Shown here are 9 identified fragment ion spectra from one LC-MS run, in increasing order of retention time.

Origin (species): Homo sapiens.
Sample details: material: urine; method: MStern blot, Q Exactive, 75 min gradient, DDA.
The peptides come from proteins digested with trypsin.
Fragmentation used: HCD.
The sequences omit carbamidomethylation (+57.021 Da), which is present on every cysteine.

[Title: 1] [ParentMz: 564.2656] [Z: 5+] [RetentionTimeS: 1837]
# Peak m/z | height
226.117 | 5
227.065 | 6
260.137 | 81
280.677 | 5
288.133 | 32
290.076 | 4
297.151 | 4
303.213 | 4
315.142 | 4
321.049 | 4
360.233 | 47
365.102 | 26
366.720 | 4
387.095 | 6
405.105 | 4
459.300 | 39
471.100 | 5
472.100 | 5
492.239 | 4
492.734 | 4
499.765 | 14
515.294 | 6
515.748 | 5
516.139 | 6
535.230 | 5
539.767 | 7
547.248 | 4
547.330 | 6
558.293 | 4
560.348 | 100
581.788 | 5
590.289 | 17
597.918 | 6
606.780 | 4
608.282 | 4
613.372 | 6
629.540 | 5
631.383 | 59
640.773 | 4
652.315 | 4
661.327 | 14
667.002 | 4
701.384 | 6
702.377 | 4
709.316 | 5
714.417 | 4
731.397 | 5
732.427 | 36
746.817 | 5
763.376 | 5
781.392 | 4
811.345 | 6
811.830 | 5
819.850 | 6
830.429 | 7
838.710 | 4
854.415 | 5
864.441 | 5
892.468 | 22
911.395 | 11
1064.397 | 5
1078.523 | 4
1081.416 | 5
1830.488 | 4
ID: TWQDCEYKDAAKAATGECTATVGKR
Match confidence: strong, 90%
Fragment annotation: 303.213 [y2], 360.233 [y3], 459.300 [y4], 560.348 [y5], 280.677 [y5(2+)], 631.383 [y6], 732.427 [y7], 366.720 [y7(2+)], 892.468 [y8], 1078.523 [y10], 539.767 [y10(2+)], 590.289 [y11(2+)], 661.327 [y13(2+)], 288.133 [b2], 819.850 [b14(2+)], 613.372 [y6-H2O], 714.417 [y7-H2O], 652.315 [y13-H2O(2+)], 811.345 [b14-NH3(2+)], 260.137 [a2], 290.076 [internal CE], 315.142 [internal WQ], 387.095 [internal DCE-H2O], 405.105 [internal DCE]

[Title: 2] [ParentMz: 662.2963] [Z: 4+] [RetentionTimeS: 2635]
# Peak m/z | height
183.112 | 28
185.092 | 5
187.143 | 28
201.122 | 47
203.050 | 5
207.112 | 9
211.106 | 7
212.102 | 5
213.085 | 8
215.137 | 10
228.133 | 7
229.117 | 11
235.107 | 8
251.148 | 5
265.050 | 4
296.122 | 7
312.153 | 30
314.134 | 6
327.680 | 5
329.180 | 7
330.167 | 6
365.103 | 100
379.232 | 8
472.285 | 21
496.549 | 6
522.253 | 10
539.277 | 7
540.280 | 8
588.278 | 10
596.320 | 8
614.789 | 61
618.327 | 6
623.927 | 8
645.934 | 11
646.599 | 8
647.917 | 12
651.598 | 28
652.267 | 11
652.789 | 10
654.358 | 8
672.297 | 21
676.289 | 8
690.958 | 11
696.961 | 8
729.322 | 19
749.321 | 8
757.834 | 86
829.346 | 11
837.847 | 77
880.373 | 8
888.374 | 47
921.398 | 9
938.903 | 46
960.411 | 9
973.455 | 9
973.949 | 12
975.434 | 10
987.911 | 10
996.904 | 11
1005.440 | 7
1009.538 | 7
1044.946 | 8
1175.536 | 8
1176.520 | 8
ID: EVTINPDTTCGNDWVCEHRWR with an M+1 precursor
Match confidence: strong, 90%
Fragment annotation: 654.358 [y4], 327.680 [y4(2+)], 614.789 [y8(2+)], 672.297 [y9(2+)], 729.322 [y10(2+)], 757.834 [y11(2+)], 837.847 [y12(2+)], 888.374 [y13(2+)], 938.903 [y14(2+)], 1044.946 [y16(2+)], 696.961 [y16(3+)], 229.117 [b2], 330.167 [b3], 749.321 [y11-NH3(2+)], 829.346 [y12-NH3(2+)], 987.911 [y15-NH3(2+)], 211.106 [b2-H2O], 312.153 [b3-H2O], 539.277 [b5-H2O], 201.122 [a2], 185.092 [internal PD-CO], 187.143 [internal TI-CO], 212.102 [internal NP], 213.085 [internal PD], 215.137 [internal TI], 228.133 [internal IN], 296.122 [internal PDT-H2O], 314.134 [internal PDT], 329.180 [internal TIN], 540.280 [b5-H2O M+1]

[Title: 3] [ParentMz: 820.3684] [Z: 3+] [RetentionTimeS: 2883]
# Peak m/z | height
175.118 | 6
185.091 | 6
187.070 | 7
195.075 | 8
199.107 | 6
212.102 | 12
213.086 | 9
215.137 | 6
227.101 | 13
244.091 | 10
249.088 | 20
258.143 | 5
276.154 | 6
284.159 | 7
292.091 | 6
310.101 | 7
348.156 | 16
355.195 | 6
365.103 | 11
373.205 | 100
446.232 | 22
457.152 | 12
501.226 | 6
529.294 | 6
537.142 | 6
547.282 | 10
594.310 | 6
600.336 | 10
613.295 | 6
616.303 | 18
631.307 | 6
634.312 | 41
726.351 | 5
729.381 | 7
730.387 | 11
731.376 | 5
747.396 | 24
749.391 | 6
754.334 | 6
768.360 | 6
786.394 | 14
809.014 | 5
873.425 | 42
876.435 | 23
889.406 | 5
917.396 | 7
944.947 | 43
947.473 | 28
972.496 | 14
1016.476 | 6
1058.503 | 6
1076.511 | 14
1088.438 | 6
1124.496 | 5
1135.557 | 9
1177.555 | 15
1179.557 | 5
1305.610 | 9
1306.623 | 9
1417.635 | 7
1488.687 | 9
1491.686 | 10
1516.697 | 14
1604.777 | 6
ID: NPDEDPRGPWCYVSGEAGVPEK
Match confidence: very strong, 99%
Fragment annotation: 276.154 [y2], 373.205 [y3], 529.294 [y5], 600.336 [y6], 729.381 [y7], 786.394 [y8], 873.425 [y9], 972.496 [y10], 1135.557 [y11], 944.947 [y17(2+)], 1124.496 [y20(2+)], 212.102 [b2], 258.143 [y2-H2O], 355.195 [y3-H2O], 195.075 [b2-NH3], 310.101 [b3-NH3], 457.152 [internal PDED], 594.310 [internal PRGPW]

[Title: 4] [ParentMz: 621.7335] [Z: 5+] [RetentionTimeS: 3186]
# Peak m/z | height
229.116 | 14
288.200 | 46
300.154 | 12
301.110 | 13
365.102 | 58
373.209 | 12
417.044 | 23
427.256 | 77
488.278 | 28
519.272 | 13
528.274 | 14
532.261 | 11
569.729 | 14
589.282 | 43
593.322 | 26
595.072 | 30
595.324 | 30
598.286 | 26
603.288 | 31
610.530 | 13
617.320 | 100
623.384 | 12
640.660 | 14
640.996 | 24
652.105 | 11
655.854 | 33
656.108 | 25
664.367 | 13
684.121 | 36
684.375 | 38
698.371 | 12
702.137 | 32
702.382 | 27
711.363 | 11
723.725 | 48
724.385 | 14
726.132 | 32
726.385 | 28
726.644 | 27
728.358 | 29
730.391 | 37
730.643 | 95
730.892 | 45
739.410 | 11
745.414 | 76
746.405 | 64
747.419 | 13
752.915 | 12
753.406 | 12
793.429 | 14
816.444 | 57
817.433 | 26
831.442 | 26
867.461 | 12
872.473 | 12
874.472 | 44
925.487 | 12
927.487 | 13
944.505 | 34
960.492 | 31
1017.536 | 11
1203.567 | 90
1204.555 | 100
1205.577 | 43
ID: GENALKDAHSKRVELEAALQQAKEELAR
Match confidence: strong, 90%
Fragment annotation: 488.278 [y4], 617.320 [y5], 745.414 [y6], 373.209 [y6(2+)], 816.444 [y7], 944.505 [y8], 593.322 [y10(2+)], 664.367 [y12(2+)], 723.725 [y19(3+)], 831.442 [y22(3+)], 301.110 [b3], 728.358 [b7], 960.492 [b18(2+)], 640.660 [b18(3+)], 300.154 [y5-H2O(2+)], 927.487 [y8-NH3], 528.274 [y9-NH3(2+)], 655.854 [y12-NH3(2+)], 595.324 [b6-H2O], 640.996 [b18(3+) M+1]

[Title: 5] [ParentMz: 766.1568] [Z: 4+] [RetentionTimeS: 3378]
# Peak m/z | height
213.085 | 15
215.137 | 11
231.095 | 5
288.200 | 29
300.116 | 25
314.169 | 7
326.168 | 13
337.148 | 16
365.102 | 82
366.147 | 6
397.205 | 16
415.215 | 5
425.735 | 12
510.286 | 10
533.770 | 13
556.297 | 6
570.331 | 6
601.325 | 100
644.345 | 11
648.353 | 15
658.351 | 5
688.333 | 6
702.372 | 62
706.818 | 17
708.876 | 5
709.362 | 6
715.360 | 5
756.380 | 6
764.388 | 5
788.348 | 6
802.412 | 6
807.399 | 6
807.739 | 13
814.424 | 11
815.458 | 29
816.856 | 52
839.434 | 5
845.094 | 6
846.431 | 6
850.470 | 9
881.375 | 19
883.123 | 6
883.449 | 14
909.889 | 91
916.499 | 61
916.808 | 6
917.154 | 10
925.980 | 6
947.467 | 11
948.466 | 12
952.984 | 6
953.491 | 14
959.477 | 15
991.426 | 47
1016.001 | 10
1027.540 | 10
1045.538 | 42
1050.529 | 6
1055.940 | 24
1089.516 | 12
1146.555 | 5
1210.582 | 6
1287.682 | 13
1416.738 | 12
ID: AIETLIKNFHQYSVEGGKETLTPSELR with an M+1 precursor
Match confidence: strong, 90%
Fragment annotation: 288.200 [y2], 601.325 [y5], 702.372 [y6], 815.458 [y7], 916.499 [y8], 1045.538 [y9], 1287.682 [y12], 644.345 [y12(2+)], 1416.738 [y13], 708.876 [y13(2+)], 883.449 [y16(2+)], 947.467 [y17(2+)], 1016.001 [y18(2+)], 1089.516 [y19(2+)], 1146.555 [y20(2+)], 1210.582 [y21(2+)], 807.399 [y21(3+)], 845.094 [y22(3+)], 959.477 [y25(3+)], 314.169 [b3], 415.215 [b4], 648.353 [b11(2+)], 1027.540 [y9-H2O], 397.205 [b4-H2O], 510.286 [b5-H2O], 764.388 [b13-H2O(2+)], 814.424 [b14-NH3(2+)], 213.085 [internal ET-H2O], 215.137 [internal TL], 231.095 [internal ET], 807.739 [y21(3+) M+1]

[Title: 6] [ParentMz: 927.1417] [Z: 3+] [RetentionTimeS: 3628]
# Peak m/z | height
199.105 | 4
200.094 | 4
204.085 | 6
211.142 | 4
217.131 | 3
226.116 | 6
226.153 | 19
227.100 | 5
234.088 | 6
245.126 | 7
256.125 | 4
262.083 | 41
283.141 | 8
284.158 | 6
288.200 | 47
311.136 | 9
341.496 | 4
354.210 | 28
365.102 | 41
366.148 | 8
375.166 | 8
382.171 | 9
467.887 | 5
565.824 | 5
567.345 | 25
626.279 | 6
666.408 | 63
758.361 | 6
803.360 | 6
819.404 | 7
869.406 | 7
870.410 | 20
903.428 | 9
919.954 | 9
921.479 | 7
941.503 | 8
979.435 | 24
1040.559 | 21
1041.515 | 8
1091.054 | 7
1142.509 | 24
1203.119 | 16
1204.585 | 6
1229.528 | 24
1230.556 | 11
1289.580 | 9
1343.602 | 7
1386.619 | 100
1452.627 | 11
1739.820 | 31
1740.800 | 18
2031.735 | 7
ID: TCIPKVELVPAGKPFYCLSSEDLR
Match confidence: strong, 90%
Fragment annotation: 288.200 [y2], 819.404 [y7], 979.435 [y8], 1142.509 [y9], 1289.580 [y10], 1386.619 [y11], 1739.820 [y15], 870.410 [y15(2+)], 919.954 [y16(2+)], 1203.119 [y21(2+)], 262.083 [b2], 375.166 [b3], 941.503 [b8], 1040.559 [b9], 234.088 [a2], 211.142 [internal IP], 217.131 [internal PF-CO], 226.116 [internal PAG], 226.153 [internal PK], 245.126 [internal PF], 283.141 [internal FY-CO], 311.136 [internal FY], 354.210 [internal PAGK], 567.345 [internal PKVEL], 666.408 [internal PKVELV]

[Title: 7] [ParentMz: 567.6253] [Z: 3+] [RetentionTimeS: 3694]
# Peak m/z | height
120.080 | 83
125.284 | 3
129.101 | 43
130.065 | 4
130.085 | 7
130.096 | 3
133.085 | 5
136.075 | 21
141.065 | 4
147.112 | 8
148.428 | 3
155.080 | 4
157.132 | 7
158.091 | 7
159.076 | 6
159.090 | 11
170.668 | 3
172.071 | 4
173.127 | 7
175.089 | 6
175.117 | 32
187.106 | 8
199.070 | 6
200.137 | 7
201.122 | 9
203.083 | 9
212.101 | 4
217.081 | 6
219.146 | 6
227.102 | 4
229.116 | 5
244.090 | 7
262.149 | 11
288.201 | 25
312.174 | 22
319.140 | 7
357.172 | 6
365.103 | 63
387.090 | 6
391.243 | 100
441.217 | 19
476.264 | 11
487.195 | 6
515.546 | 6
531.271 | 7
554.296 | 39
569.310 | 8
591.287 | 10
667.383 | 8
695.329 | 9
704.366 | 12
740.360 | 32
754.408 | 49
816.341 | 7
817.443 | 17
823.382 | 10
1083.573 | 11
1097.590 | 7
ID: QDFNITDISLLEHR
Match confidence: very strong, 99%
Fragment annotation: 175.117 [y1], 312.174 [y2], 441.217 [y3], 554.296 [y4], 667.383 [y5], 754.408 [y6], 1083.573 [y9], 244.090 [b2], 158.091 [y1-NH3], 487.195 [b4-H2O], 816.341 [b7-H2O], 120.080 [immonium F]

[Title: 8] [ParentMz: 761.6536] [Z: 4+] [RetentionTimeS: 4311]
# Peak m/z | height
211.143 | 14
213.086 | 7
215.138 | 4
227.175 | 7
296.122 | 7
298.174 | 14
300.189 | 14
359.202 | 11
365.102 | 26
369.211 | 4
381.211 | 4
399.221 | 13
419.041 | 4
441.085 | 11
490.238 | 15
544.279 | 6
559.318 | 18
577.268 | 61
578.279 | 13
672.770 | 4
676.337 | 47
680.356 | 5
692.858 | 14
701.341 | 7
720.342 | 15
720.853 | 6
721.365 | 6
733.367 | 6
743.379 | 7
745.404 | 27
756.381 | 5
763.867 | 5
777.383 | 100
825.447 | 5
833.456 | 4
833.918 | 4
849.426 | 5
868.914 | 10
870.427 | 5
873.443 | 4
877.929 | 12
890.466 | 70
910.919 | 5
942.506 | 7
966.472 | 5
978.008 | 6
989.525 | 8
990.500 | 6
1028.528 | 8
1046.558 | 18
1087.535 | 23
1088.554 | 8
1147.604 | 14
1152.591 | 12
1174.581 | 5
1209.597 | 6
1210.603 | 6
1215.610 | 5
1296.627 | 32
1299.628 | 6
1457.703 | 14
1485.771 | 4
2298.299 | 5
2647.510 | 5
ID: VVTPLSPPTNLHLEANPDTGVLTVSWER with an M+1 precursor
Match confidence: strong, 85%
Fragment annotation: 490.238 [y3], 577.268 [y4], 676.337 [y5], 777.383 [y6], 890.466 [y7], 989.525 [y8], 1046.558 [y9], 1147.604 [y10], 300.189 [b3], 873.443 [y7-NH3], 990.500 [b19-NH3(2+)], 211.143 [internal PL], 213.086 [internal PD], 215.138 [internal LT], 298.174 [internal VTP], 399.221 [internal TPLS]

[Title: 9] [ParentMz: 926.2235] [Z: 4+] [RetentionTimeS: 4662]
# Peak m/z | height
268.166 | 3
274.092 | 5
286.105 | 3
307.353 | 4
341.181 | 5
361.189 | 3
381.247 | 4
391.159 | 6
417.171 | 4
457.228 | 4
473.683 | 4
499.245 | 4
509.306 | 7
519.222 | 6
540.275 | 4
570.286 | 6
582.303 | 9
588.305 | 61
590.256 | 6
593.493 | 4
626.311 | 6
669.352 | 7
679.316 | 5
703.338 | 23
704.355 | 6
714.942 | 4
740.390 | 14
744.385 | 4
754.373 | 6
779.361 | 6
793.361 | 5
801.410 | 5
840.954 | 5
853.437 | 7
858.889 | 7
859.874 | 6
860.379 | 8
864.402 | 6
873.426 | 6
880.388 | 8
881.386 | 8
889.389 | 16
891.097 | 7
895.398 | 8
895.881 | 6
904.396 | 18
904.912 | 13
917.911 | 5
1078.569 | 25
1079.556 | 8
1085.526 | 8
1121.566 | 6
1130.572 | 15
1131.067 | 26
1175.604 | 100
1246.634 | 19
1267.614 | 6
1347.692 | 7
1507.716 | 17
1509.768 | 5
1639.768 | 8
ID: GADFQALPVGSSAAVAPLGLQLMCTAPPGAVQGHWAR
Match confidence: strong, 90%
Fragment annotation: 626.311 [y5], 754.373 [y6], 853.437 [y7], 1175.604 [y11], 588.305 [y11(2+)], 1246.634 [y12], 1347.692 [y13], 1507.716 [y14], 1130.572 [y21(2+)], 391.159 [b4], 519.222 [b5], 590.256 [b6], 703.338 [b7], 1121.566 [y21-H2O(2+)], 268.166 [internal VAP], 341.181 [internal PVGS], 381.247 [internal ALPV], 509.306 [internal PLGLQ], 1131.067 [y21(2+) M+1]